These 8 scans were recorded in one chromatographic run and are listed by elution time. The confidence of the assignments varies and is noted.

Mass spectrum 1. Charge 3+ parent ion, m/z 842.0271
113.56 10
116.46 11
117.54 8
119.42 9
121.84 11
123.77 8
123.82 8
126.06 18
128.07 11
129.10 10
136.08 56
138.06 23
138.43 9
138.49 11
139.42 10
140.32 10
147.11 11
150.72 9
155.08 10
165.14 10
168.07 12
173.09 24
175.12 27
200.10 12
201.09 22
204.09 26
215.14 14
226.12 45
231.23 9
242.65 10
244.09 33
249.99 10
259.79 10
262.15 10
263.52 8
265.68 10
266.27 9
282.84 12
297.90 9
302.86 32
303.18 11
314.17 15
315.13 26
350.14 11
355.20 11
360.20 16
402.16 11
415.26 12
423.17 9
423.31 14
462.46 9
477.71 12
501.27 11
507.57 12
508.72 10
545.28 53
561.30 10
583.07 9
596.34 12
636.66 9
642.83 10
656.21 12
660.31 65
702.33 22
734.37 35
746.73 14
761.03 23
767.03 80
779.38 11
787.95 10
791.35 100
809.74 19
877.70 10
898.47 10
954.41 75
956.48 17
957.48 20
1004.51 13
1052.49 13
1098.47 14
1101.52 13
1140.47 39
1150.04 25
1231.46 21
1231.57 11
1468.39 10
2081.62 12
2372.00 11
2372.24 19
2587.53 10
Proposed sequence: ISITAQS[+79.9663]STESAQDAYMDGQGQR [25%]; alternatively ISITAQSS[+79.9663]TESAQDAYMDGQGQR [20%]; alternatively ISITAQSSTES[+79.9663]AQDAYMDGQGQR [10%]; alternatively IS[+79.9663]ITAQSSTESAQDAYMDGQGQR [10%]
Too few site-determining ions to place the modification firmly.
Matched peaks under the best match: 791.35 -> y7, 954.41 -> y8, 660.31 -> y6, 136.08 -> Imm-Y, 545.28 -> y5, 1140.47 -> y10, 175.12 -> y1, 315.13 -> internal AQD, 360.20 -> y3, 1098.47 -> b10, 477.71 -> y8++, 596.34 -> b6-H2O, 415.26 -> b4, 402.16 -> internal SAQD, 303.18 -> y2, 350.14 -> internal DAY

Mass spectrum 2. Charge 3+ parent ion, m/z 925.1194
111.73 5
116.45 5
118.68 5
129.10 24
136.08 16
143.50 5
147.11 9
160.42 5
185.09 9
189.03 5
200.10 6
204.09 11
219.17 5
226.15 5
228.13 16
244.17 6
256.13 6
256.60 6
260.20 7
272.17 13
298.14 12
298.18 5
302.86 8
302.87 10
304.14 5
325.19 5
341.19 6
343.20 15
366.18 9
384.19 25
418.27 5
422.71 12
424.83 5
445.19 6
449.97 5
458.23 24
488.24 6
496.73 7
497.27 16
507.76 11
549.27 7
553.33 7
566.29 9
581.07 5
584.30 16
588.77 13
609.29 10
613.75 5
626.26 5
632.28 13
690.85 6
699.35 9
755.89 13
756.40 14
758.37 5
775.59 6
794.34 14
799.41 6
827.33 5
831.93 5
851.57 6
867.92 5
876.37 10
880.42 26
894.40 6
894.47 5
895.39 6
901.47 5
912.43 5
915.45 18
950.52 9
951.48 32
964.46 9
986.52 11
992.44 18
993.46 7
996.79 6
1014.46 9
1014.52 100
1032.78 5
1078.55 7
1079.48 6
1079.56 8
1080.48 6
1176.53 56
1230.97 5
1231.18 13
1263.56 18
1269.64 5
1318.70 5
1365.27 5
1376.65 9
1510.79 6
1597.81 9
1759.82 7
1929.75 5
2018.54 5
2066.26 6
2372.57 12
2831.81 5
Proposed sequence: SSLFAQIN[+0.9840]QGESITHALKHVSDDM[+15.9949]K [25%]; alternatively SSLFAQINQ[+0.9840]GESITHALKHVSDDM[+15.9949]K [5%]; alternatively SSLFAQ[+0.9840]INQGESITHALKHVSDDM[+15.9949]K [5%]
Too few site-determining ions to place the modification firmly.
Matched peaks under the best match: 129.10 -> y1-H2O, 756.40 -> y13++ isotope, 755.89 -> y13++, 147.11 -> y1, 1597.81 -> y14, 699.35 -> y12++, 1510.79 -> y13, 799.41 -> y14++, 690.85 -> y12-NH3++, 488.24 -> y8++

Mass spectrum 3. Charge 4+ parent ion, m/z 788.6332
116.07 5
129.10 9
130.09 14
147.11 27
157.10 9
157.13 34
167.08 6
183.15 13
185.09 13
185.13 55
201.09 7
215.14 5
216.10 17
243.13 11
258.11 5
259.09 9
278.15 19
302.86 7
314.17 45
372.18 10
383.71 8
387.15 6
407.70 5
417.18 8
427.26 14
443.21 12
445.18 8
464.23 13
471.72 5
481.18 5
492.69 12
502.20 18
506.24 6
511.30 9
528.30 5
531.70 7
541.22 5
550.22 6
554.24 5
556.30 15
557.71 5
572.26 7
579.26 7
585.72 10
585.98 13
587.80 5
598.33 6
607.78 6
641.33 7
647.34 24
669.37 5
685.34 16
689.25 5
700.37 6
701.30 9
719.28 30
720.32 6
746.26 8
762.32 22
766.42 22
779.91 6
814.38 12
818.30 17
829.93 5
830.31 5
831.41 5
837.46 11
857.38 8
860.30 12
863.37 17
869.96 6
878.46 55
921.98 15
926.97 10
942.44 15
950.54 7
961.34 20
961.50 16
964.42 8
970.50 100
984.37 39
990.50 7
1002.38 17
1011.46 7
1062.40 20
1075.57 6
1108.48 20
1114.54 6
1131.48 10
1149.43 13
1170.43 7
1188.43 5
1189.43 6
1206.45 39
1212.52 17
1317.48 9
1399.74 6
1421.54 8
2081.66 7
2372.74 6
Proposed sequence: TPS[+79.9663]PPEEPSPLPSPTASPNHTLAPASPAPAR [50%]; alternatively T[+79.9663]PSPPEEPSPLPSPTASPNHTLAPASPAPAR [40%]
Too few site-determining ions to place the modification firmly.
Matched peaks under the best match: 970.50 -> y20++, 878.46 -> y18++, 984.37 -> b9-H2O, 647.34 -> y20+++, 766.42 -> y8, 818.30 -> b7, 1212.52 -> b11, 1002.38 -> b9, 961.50 -> y20-H2O++, 921.98 -> y19++, 585.98 -> y18+++, 837.46 -> y9, 511.30 -> y5, 383.71 -> y8++, 950.54 -> y10, 598.33 -> y6, 1114.54 -> b11-H3PO4, 700.37 -> y14++, 1399.74 -> y14, 869.96 -> y18-NH3++, 720.32 -> b7-H3PO4, 1075.57 -> y22++, 689.25 -> b6, 669.37 -> y7, 829.93 -> y17++

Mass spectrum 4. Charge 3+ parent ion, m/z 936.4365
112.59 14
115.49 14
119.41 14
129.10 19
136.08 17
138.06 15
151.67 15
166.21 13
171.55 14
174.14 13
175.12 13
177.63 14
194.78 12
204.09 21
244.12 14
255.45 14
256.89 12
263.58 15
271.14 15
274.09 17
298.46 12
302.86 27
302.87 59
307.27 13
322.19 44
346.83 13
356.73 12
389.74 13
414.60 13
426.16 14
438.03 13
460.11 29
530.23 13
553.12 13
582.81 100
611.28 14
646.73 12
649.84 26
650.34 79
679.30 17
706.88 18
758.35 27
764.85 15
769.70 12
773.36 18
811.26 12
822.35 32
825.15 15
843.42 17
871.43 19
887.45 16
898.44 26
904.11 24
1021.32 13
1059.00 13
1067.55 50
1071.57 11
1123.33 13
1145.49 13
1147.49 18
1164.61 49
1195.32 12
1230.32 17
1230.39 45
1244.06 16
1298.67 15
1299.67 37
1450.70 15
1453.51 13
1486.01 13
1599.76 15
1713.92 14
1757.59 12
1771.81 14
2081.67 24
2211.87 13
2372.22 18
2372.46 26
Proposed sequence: KKN[+0.9840]VT[+79.9663]ESPSFSAGDNPPVLFSSDFR [85%]; alternatively KKNVT[+79.9663]ESPSFSAGDN[+0.9840]PPVLFSSDFR [5%]
PTMs: deamidation on N3 and phosphorylation on T5
Error: +0.9 ppm
Explained intensity: 26%
Matched peaks under the best match: 582.81 -> y10++, 1067.55 -> y9, 1164.61 -> y10, 322.19 -> y2, 822.35 -> b15++, 758.35 -> y6, 871.43 -> y7, 129.10 -> b2++, 773.36 -> b15-H3PO4++, 679.30 -> b12++, 1450.70 -> y13, 611.28 -> y5, 175.12 -> y1

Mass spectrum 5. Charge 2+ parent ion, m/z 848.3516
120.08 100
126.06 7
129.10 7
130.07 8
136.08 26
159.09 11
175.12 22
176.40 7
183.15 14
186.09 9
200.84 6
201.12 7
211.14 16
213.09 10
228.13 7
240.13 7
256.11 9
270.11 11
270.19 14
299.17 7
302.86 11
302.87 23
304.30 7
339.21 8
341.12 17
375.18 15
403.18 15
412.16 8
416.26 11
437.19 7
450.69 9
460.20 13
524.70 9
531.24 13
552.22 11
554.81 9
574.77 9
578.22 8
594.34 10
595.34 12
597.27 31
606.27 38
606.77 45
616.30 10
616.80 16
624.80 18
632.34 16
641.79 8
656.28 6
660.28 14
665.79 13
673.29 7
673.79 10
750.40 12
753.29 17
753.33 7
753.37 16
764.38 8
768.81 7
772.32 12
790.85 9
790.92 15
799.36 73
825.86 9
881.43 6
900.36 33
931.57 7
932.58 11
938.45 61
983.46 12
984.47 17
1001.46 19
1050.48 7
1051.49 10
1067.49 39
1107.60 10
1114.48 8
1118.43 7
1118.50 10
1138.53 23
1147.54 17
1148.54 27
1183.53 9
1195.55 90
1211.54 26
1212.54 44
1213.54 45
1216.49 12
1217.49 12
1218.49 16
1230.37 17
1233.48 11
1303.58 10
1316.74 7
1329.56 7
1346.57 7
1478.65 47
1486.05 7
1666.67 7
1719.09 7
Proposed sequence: FS[+79.9663]WGAEGQRPGFGYG [99%]
PTMs: phosphorylation on S2
Error: +0.5 ppm
Explained intensity: 33%
Peptide ends: one end was not made by the enzyme
Matched peaks: 120.08 -> Imm-F, 1195.55 -> y12, 799.36 -> prec-H3PO4++, 938.45 -> y9, 1067.49 -> y10, 597.27 -> y6, 136.08 -> Imm-Y, 1138.53 -> y11, 1001.46 -> b9-H3PO4, 753.37 -> y7, 403.18 -> b3-H3PO4, 660.28 -> b6-H3PO4, 531.24 -> b5-H3PO4, 460.20 -> b4-H3PO4, 159.09 -> Imm-W, 881.43 -> y8

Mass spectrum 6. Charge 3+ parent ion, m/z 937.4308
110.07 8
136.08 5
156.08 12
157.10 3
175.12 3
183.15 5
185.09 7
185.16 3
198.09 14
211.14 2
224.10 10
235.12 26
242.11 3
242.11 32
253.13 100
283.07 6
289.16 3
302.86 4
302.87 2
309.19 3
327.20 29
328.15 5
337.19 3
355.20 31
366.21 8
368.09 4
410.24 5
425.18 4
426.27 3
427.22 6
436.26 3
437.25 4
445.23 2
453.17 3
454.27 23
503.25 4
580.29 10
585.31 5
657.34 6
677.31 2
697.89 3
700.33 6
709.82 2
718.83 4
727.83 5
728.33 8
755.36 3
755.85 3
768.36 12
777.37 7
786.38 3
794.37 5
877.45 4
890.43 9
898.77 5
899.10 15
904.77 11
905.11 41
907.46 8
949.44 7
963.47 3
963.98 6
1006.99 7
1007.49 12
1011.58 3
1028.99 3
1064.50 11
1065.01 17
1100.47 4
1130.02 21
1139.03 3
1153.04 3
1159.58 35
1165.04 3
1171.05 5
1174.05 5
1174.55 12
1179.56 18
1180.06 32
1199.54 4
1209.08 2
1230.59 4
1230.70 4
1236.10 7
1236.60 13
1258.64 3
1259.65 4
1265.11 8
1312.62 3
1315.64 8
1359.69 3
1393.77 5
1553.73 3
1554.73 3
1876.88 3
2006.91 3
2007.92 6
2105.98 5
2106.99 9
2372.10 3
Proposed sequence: T[+79.9663]TGIVMDSGDGVTHTVPIYEGYALPH [55%]; alternatively TT[+79.9663]GIVMDSGDGVTHTVPIYEGYALPH [45%]
Too few site-determining ions to place the modification firmly.
Matched peaks under the best match: 253.13 -> y2, 1159.58 -> y10, 1180.06 -> y22++ isotope, 242.11 -> b3-H3PO4, 355.20 -> b4-H3PO4, 235.12 -> y2-H2O, 454.27 -> b5-H3PO4, 1130.02 -> y21++, 1179.56 -> y22++, 1065.01 -> y20++ isotope, 1236.60 -> y23++ isotope, 1007.49 -> y19++ isotope, 768.36 -> y7-H2O, 156.08 -> y1, 1174.55 -> b23-H3PO4++ isotope, 1064.50 -> y20++, 904.77 -> prec-H3PO4+++, 580.29 -> y10++, 110.07 -> Imm-H, 366.21 -> y3, 728.33 -> b15-H3PO4++ isotope, 185.09 -> b2-H3PO4, 777.37 -> b16-H3PO4++, 1236.10 -> y23++, 1006.99 -> y19++, 949.44 -> y8, 963.98 -> y18++ isotope, 657.34 -> y6, 700.33 -> b7-H3PO4, 283.07 -> b2, 136.08 -> Imm-Y, 585.31 -> b6-H3PO4, 1174.05 -> b23-H3PO4++, 727.83 -> b15-H3PO4++, 183.15 -> internal PI-CO, 877.45 -> y16++, 1230.59 -> b24-H3PO4++, 1259.65 -> y11 isotope, 425.18 -> a4, 503.25 -> internal PIYE, 437.25 -> y4, 1359.69 -> y12, 1258.64 -> y11, 963.47 -> y18++, 786.38 -> y7, 1554.73 -> b16-H3PO4 isotope, 157.10 -> internal GV, 1553.73 -> b16-H3PO4, 453.17 -> b4, 211.14 -> internal PI, 677.31 -> b14-H3PO4++

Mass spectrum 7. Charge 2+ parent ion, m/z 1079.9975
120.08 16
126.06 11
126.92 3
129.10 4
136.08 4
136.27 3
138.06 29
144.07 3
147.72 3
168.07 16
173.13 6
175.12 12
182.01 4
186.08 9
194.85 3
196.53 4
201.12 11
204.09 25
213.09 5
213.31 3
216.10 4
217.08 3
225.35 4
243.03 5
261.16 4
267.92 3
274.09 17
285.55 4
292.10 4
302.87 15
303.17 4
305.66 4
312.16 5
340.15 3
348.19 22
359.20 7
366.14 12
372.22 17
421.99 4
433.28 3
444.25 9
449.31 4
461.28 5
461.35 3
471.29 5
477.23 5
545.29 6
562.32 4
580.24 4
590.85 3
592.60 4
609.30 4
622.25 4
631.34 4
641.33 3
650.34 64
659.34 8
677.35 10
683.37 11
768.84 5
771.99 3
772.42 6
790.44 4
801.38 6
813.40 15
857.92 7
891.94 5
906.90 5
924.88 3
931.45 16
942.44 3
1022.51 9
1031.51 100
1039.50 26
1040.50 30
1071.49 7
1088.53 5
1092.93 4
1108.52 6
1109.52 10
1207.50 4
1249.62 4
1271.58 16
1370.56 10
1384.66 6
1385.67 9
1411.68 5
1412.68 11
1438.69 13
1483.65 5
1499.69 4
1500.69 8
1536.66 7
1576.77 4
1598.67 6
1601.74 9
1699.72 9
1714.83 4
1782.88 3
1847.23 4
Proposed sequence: SLFLTDLYS[+79.9663]PEYPGPSHR [99%]
PTMs: phosphorylation on S9
Error: +1.5 ppm
Explained intensity: 33%
Peptide ends: one end was not made by the enzyme
Matched peaks: 650.34 -> y6, 1040.50 -> y9 isotope, 1039.50 -> y9, 348.19 -> b3, 120.08 -> Imm-F, 1271.58 -> y11-H3PO4, 813.40 -> y7, 175.12 -> y1, 201.12 -> b2, 677.35 -> b6, 659.34 -> b6-H2O, 1071.49 -> prec-NH3++, 1108.52 -> y10-H3PO4, 173.13 -> a2, 1384.66 -> y12-H3PO4, 772.42 -> b7-H2O, 461.28 -> b4, 1411.68 -> b12-H3PO4, 477.23 -> internal FLTD, 790.44 -> b7, 136.08 -> Imm-Y, 1499.69 -> y13-H3PO4, 562.32 -> b5, 433.28 -> a4, 942.44 -> y8

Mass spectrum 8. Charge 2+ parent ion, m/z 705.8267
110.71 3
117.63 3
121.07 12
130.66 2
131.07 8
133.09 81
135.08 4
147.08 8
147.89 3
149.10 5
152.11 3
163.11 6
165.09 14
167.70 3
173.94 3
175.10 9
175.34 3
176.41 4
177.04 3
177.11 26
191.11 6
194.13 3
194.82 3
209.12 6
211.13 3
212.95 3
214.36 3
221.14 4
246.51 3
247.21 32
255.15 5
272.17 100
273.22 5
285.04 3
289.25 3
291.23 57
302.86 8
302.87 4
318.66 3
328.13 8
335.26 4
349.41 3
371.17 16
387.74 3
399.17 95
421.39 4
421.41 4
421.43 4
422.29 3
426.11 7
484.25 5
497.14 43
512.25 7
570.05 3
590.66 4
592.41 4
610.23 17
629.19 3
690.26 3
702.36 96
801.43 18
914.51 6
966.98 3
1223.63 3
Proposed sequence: unidentified

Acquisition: Sample species: Homo sapiens. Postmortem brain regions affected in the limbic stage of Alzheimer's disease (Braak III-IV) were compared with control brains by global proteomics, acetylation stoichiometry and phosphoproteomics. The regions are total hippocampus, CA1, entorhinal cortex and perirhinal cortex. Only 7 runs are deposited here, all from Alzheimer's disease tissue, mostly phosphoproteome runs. Sample conditions: material: brain tissue, entorhinal cortex; clinical group: Alzheimer's disease (Braak stage III-IV); extract: Fe(III)-IMAC phosphopeptide enrichment. The enzyme used for digestion was trypsin. Fragmentation was carried out by HCD, with Q Exactive HF as the instrument.